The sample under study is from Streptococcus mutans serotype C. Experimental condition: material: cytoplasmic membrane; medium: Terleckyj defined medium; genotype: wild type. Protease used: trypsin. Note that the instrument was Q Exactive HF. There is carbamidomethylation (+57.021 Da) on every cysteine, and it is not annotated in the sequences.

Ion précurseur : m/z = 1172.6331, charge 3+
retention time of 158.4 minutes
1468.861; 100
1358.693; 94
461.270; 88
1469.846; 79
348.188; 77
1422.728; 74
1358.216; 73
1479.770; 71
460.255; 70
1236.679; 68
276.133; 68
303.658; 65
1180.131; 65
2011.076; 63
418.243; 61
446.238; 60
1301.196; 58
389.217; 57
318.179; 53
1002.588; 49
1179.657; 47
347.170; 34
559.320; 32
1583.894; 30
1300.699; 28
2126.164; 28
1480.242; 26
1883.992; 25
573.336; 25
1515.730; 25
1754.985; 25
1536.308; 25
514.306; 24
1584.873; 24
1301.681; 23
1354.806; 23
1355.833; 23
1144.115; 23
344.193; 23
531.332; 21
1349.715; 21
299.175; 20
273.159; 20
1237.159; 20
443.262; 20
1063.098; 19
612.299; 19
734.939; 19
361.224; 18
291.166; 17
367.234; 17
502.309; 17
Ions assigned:
m/z 273.159: y3-H2O
m/z 276.133: internal-AGF
m/z 291.166: y3
m/z 299.175: b4
m/z 318.179: internal-GFL
m/z 348.188: y4
m/z 389.217: internal-AGFL
m/z 418.243: a5
m/z 443.262: y5-H2O
m/z 446.238: b5
m/z 461.270: y5
m/z 559.320: b6
m/z 1002.588: y10
m/z 1063.098: y20^2
m/z 1180.131: y22^2
m/z 1236.679: y23^2
m/z 1301.196: y24^2
m/z 1349.715: y25-NH3^2
m/z 1354.806: y13
m/z 1358.216: y25^2
m/z 1422.728: y26^2
m/z 1469.846: y14
m/z 1584.873: y15
m/z 1754.985: y17
m/z 1883.992: y18
Peptide candidates: {"AVAGFLLENEIAYIQEAVDN(+0.98)PVRPFIAILGGSK": 0.40, "AVAGFLLENEIAYIQ(+0.98)EAVDNPVRPFIAILGGSK": 0.20, "AVAGFLLEN(+0.98)EIAYIQEAVDNPVRPFIAILGGSK": 0.10, "another sequence or form": 0.30}
Precursor neutral mass: 3514.877 Da